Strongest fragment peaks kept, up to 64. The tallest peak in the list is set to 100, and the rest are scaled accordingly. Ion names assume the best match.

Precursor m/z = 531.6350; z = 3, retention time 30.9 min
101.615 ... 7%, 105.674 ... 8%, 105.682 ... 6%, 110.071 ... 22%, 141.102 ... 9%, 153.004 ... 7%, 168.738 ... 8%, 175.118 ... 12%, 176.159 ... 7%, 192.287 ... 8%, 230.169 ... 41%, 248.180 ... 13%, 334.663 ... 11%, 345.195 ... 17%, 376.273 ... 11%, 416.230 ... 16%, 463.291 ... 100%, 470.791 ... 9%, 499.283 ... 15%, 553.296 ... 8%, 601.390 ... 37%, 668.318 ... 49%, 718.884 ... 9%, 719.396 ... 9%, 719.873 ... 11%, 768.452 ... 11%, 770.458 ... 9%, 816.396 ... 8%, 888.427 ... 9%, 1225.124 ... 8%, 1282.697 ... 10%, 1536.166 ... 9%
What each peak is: 110.071 [imm. H]; 230.169 [intact tag]; 334.663 [b4^2]; 345.195 [b1]; 376.273 [y1]; 416.230 [b2]; 463.291 [y7^2]; 553.296 [b3]; 601.390 [y4]; 668.318 [b4]
Proposed peptide: (+229.16)-DAHDPARPGAK(+229.16) [very high, 99%]
Modifications: a TMT 6/10/11-plex tag on the N-terminus and a TMT 6/10/11-plex tag on K11; Molecular formula: C63[13C]8H115N19[15N]2O20; Monoisotopic mass: 1591.8836 Da; Error: -0.3 ppm; Intensity explained: 61%; Organism: Bos taurus; Peptide ends: one end was not made by the enzyme; Residues whose order the peaks leave open: P5-R7, P8-A10

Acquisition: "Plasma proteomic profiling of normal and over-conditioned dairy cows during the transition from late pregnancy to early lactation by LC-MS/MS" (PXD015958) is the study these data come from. The specimen is from Bos taurus. Recorded for this sample: strain: Holstein; material: blood plasma. The digesting enzyme was trypsin. MS/MS acquired on Q Exactive Plus.